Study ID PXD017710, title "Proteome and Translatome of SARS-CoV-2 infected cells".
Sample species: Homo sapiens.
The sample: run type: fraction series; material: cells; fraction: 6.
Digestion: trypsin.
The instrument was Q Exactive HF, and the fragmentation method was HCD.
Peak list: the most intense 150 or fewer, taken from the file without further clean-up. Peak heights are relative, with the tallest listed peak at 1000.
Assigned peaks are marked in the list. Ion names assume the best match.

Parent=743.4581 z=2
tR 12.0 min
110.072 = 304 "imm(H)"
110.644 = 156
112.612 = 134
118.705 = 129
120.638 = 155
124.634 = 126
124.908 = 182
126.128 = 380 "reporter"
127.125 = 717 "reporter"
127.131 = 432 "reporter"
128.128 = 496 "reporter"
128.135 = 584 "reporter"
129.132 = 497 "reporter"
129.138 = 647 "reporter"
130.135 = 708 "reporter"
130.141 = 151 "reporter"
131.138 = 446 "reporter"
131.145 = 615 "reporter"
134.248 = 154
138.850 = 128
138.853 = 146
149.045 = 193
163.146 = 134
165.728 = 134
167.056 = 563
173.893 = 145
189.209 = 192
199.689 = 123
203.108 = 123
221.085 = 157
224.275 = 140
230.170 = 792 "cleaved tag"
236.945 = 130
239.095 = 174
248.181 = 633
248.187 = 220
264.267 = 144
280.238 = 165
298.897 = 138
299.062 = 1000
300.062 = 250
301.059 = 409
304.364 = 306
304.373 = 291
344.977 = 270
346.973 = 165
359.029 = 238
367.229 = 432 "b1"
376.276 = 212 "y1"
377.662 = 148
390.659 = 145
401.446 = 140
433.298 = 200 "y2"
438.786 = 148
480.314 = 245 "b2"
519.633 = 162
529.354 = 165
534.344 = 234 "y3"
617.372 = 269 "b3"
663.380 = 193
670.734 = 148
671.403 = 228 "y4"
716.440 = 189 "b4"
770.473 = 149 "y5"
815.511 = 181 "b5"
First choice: (tmt)-HLHVVHTGK(tmt)
P(correct): 99%
Molecular formula: C62[13C]8H114N18[15N]2O15 | Monoisotopic mass: 1484.8982 Da | Mass error: +2.3 ppm | Matched intensity: 50% | Bonds covered: 8 of 8 | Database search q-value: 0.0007 | Protein's organism: Homo sapiens | Measured neutral mass: 1484.902 Da